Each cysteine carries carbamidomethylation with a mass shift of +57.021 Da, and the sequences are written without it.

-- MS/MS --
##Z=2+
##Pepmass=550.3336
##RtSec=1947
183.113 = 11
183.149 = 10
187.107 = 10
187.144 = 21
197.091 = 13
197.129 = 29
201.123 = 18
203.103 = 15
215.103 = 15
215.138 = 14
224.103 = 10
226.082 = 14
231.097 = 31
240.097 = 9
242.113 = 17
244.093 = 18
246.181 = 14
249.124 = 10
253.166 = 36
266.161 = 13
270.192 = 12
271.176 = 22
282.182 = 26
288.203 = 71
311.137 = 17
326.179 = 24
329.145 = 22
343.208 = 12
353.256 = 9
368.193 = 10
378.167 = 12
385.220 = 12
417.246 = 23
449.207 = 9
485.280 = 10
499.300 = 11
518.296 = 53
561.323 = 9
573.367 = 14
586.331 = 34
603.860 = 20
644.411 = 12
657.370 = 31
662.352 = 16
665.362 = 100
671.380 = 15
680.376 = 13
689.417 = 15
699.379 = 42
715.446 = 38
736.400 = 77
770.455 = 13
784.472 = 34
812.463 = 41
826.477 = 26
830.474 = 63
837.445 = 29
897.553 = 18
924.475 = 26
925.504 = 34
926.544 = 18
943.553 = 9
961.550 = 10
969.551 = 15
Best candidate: RLTGAEALLR (prob. 95%)
Modifications: none; Theoretical neutral mass: 1098.6509 Da; Precursor mass error: +1.5 ppm; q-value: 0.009; Stretches of unproven order: T3-A5, E6-A7, L9-R10
Annotated peaks: 288.20: y2 +LR | 830.47: y8 | 943.55: y9 +L | 270.19: b2 +RL | 499.30: b5 +TGA | 699.38: b7 +EA | 812.46: b8 +L | 271.18: y2-NH3 | 253.17: b2-NH3 | 671.38: a7 | 784.47: a8 | 329.15: int. GAEA

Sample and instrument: Proteins were proteolysed with trypsin. Mass spectrometer Q Exactive, fragmentation HCD.